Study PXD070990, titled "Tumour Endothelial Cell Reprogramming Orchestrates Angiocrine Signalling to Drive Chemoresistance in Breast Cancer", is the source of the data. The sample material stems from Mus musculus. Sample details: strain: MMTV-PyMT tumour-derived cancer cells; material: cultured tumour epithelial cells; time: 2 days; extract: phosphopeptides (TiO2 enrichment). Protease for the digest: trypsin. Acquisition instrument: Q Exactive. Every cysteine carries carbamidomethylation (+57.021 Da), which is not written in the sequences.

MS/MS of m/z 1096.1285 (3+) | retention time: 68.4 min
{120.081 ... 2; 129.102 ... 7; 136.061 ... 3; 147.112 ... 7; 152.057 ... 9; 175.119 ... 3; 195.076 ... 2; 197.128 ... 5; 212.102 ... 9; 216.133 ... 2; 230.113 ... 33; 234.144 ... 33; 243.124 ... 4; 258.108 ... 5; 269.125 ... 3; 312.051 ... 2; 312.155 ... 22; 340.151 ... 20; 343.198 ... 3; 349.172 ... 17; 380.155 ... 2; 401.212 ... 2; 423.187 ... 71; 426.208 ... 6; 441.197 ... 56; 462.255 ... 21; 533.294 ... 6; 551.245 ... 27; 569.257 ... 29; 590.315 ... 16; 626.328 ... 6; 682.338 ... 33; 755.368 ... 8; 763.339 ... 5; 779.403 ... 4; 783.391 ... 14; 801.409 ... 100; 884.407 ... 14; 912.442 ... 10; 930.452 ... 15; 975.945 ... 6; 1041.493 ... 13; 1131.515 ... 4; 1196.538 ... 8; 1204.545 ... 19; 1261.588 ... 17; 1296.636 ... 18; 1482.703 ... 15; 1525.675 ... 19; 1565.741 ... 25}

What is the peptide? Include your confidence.
(pyro)-QDITQLEESIRADT(ph)PS(ph)GDEQEPNGALDSK, probability 0.90; (pyro)-QDITQLEES(ph)IRADTPS(ph)GDEQEPNGALDSK, probability 0.05
The site of the modification is ambiguous.

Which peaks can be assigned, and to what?
147.112 y1 +K, 234.144 y2 +S, 349.172 y3 +D, 462.255 y4 +L, 533.294 y5 +A, 590.315 y6 +G, 801.409 y8 +PN, 401.212 y8++, 930.452 y9 +E, 340.151 b3 +(pyro)-QDI, 441.197 b4 +T, 569.257 b5 +Q, 682.338 b6 +L, 1296.636 b11, 1482.703 b13 +AD, 129.102 y1-H2O, 216.133 y2-H2O, 783.391 y8-H2O, 912.442 y9-H2O, 1041.493 y10-NH3, 1525.675 y15-H3PO4, 763.339 y15-H3PO4++, 423.187 b4-H2O, 551.245 b5-H2O, 1565.741 b14-H3PO4, 312.155 a3, 212.102 int. PN, 230.113 int. TQ, 258.108 int. EQ, 269.125 int. PNG, 343.198 int. ITQ

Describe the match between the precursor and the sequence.
The calculated m/z equals 1096.1273; accordingly, the error equals +1.1 ppm.

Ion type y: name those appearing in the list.
y1, y2, y3, y4, y5, y6, y8 and y9.

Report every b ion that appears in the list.
b3, b4, b5, b6, b11 and b13.

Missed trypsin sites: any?
Missed cleavage count: 1; located after R11.